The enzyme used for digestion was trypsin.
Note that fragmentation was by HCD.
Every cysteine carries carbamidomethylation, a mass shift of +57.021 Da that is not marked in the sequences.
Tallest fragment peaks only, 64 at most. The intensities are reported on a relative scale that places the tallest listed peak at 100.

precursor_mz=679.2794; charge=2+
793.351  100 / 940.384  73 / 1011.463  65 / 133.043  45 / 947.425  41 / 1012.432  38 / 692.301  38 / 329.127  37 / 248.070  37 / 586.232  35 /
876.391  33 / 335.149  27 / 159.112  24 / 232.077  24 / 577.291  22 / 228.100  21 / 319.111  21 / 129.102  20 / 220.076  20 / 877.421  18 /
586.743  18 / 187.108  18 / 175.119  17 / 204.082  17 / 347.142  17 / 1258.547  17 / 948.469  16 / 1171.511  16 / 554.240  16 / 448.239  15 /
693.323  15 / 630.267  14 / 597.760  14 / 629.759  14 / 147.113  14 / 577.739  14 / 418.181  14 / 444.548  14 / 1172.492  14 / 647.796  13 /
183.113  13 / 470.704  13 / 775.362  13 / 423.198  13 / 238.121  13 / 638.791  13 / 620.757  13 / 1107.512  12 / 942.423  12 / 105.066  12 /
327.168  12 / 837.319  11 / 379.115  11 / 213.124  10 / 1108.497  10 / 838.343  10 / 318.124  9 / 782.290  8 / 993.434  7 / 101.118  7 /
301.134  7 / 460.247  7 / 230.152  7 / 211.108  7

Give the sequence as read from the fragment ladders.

At charge 2+, a precursor m/z of 679.2794 gives a neutral mass of 1356.544 Da.

y series (read from the C-terminus; start 19.018, water plus a proton):
y1 175.119: +156.101 = R
y2 335.149: +160.030 = C(+57.02)
y3 448.239: +113.090 = L/I
y5 692.301: +244.062 = tentatively D + E, order unknown
y6 793.351: +101.050 = T
y7 940.384: +147.033 = M(+15.99)
Step from the final y ion to the whole peptide (MH+): 417.17 = a gap, left open

In the b series, reading runs from the N-terminus and begins at a proton (1.007):
b2 187.108: +186.101 = tentatively S + V, order unknown
b3 347.142: +160.034 = C(+57.02)
b4 418.181: +71.039 = A

Combined: [186.101]CAM(+15.99)T[244.062]LCR. These steps give only the mass of each gap. Each L may be isoleucine.

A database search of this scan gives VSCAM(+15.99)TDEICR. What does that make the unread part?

Gap 186.101 -> VS (186.100)
Gap 244.062 -> DE (244.070)
Total: 1356.547 Da calculated, 1356.544 Da from the precursor.

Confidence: high
Marked peaks: Imm-C(cam) = 133.043, a2 = 159.112, y1 = 175.119, b2 = 187.108, y2-NH3 = 318.124, b3-H2O = 329.127, y2 = 335.149, b3 = 347.142, b4 = 418.181, y3 = 448.239, y7^2+ = 470.704, y9^2+ = 586.232, y10^2+ = 629.759, y5 = 692.301, y6 = 793.351, y7-CH4SO = 876.391, y7 = 940.384, y8-CH4SO = 947.425